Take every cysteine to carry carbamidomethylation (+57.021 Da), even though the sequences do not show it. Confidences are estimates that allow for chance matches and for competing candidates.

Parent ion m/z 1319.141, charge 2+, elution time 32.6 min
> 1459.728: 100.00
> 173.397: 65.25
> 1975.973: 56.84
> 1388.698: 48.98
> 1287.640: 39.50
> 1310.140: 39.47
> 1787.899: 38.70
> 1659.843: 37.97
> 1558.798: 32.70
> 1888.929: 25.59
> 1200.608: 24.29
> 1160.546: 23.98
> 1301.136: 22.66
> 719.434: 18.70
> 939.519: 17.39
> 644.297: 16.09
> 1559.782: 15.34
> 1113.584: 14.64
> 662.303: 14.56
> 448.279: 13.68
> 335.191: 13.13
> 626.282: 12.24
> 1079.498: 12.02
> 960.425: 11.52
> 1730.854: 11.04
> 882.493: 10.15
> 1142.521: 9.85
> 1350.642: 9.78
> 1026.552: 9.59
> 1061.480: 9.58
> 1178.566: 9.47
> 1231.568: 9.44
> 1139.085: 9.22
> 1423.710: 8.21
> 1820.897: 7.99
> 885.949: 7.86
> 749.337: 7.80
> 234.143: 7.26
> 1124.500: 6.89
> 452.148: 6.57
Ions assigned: y2 +SK at 234.143 | y3 +T at 335.191 | y4 +L at 448.279 | y7 +GTI at 719.434 | y8 +Y at 882.493 | y9 +G at 939.519 | y10 +S at 1026.552 | y11 +S at 1113.584 | y12 +S at 1200.608 | y13 +S at 1287.640 | y14 +T at 1388.698 | y15 +A at 1459.728 | y16 +V at 1558.798 | y17 +T at 1659.843 | y18 +A at 1730.854 | y19 +G at 1787.899 | y20 +T at 1888.929 | y21 +S at 1975.973 | y24 2+ +STI at 1139.085 | b7 at 662.303 | b8 +S at 749.337 | b12 at 1079.498 | b13 +V at 1178.566 | b15 +AT at 1350.642 | y19-NH3 2+ at 885.949 | b7-H2O at 644.297 | b11-H2O at 960.425 | b12-H2O at 1061.480 | b13-H2O at 1160.546 | b14-H2O at 1231.568 | prec-H2O 2+ at 1310.140
Best match: SSN[Deamidated]ASTISTGATVATSSSSGYGTILTSK
Conf.: 0.90
PTMs: deamidation on N3 | Formula: C108H181N29O47 | Theoretical neutral mass: 2636.2665 Da | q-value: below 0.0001 | Taxon: Ferrimicrobium acidiphilum | Stretches of unproven order: S1-A4, S5-I7, G22-I24, S27-K28

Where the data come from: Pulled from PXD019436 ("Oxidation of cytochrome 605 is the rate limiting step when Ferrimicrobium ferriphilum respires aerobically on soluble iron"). Material from Ferrimicrobium acidiphilum DSM 19497 was analysed. Conditions of this sample: run type: fraction series; strain: DSM 19497; material: cells; fraction: basic reverse phase fraction 10. Proteolytic enzyme: trypsin. Peptides were fragmented with HCD and the spectra were recorded on Orbitrap Fusion.